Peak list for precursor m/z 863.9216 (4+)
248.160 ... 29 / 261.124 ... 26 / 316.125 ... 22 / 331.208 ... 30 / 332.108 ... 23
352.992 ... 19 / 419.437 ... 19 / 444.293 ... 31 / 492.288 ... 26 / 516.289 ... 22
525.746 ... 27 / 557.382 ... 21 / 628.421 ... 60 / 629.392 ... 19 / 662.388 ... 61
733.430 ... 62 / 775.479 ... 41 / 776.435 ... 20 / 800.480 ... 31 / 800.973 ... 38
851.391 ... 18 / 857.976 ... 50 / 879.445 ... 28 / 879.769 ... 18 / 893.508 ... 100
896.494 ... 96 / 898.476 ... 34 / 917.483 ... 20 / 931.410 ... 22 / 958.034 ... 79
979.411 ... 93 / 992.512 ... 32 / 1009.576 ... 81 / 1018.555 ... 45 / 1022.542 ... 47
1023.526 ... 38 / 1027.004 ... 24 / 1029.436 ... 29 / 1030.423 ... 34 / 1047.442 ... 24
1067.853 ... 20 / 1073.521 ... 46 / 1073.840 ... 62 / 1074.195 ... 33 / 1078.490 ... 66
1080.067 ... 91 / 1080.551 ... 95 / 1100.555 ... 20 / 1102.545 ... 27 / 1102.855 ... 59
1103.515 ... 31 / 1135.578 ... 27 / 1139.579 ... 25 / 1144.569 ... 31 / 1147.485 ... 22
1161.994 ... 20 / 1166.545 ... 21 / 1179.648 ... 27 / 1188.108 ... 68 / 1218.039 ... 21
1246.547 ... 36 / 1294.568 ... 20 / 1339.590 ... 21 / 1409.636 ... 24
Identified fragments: y3 +GVR = 331.208, y4 +L = 444.293, y5 +L = 557.382, y6 +A = 628.421, y7 +F = 775.479, y14 2+ = 800.480, y15 2+ +D = 857.976, y16 2+ +A = 893.508, y17 2+ +E = 958.034, y18 2+ +E = 1022.542, y19 2+ +D = 1080.067, y20 2+ +E = 1144.569, y21 2+ +S = 1188.108, y29 3+ = 1073.521, y30 3+ +S = 1102.545, b9 = 979.411, b10 +V = 1078.490, b12 +SE = 1294.568, b22 2+ = 1218.039, b23 2+ +G = 1246.547, b24 2+ +W = 1339.590, y20-H2O 2+ = 1135.578, b11-H2O = 1147.485, int. SED = 332.108
Match: FSSAARDDEVSEDEEADQLRALGWFALLGVR
Reliability: secure
Lower-ranked matches: none close
Modified residues: none; Elemental formula: C150H230N42O52; Theoretical neutral mass: 3451.6644 Da; Precursor error: -2.1 ppm; Share of listed intensity explained: 44%; Cleavages seen: 18 of 30; Source protein: Peroxisomal leader peptide-processing protease (TYSND1, Q2T9J0); Species: Homo sapiens; Observed mass: 3451.657 Da
Looks chimeric with: TVDGMQQEGTPYTGILYAGIMLTK, charge 3, m/z 863.10; its peaks: y2 = 248.160, y4 = 492.288, y6 = 662.388, y7 = 733.430, y8 = 896.494, y9 = 1009.576, b10 = 1047.442

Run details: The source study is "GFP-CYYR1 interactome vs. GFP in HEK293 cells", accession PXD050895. The sample derives from Homo sapiens. Experimental condition: strain: HEK293; material: cell lysate; extract: GFP-Trap affinity pull-down. Enzyme: trypsin. Mass spectrometer: Q Exactive HF-X. Fragmentation method: HCD.